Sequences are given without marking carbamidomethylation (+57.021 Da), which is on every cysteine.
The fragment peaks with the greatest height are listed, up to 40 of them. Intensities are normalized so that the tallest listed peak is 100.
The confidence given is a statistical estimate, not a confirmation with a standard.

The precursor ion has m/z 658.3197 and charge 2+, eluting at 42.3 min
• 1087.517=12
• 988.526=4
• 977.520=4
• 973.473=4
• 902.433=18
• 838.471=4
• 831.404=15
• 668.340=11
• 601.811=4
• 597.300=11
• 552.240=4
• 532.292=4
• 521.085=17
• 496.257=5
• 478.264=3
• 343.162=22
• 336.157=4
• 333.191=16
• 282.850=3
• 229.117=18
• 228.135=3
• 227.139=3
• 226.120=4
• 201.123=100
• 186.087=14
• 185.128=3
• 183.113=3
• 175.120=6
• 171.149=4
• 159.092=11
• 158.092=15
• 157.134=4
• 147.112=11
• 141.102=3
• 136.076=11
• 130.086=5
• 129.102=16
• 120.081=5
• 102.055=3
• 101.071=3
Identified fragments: 147.112 [y1 +K], 333.191 [y2 +W], 496.257 [y3 +Y], 597.300 [y4 +T], 668.340 [y5 +A], 831.404 [y6 +Y], 902.433 [y7 +A], 973.473 [y8 +A], 1087.517 [y9 +N], 229.117 [b2 +DI], 343.162 [b3 +N], 129.102 [y1-H2O], 130.086 [y1-NH3], 201.123 [a2], 158.092 [int. NA-CO], 186.087 [int. NA], 228.135 [int. IN], 336.157 [int. YAT], 136.076 [imm(Y)], 159.092 [imm(W)]
Proposed peptide: DINAAYATYWK (prob. 99%)
Calculated mass: 1314.6245 Da
Error: +0.3 ppm
Bonds covered: 9 of 10
Protein: ABC-type sulfate transport system, periplasmic component (CCNA_00288, A0A0H3C475)
Protein positions: 57-67
Measured neutral mass: 1314.625 Da
Order not shown by the fragments: D1-I2

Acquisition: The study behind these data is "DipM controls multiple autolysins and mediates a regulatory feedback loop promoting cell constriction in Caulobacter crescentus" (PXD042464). The sample was sourced from Caulobacter vibrioides. Sample conditions: strain: NA1000 derivative; material: cells; extract: anti-FLAG co-immunoprecipitation after formaldehyde crosslinking. The proteins underwent trypsin digestion. The fragmentation method was HCD, and the measurements were made on Q Exactive Plus.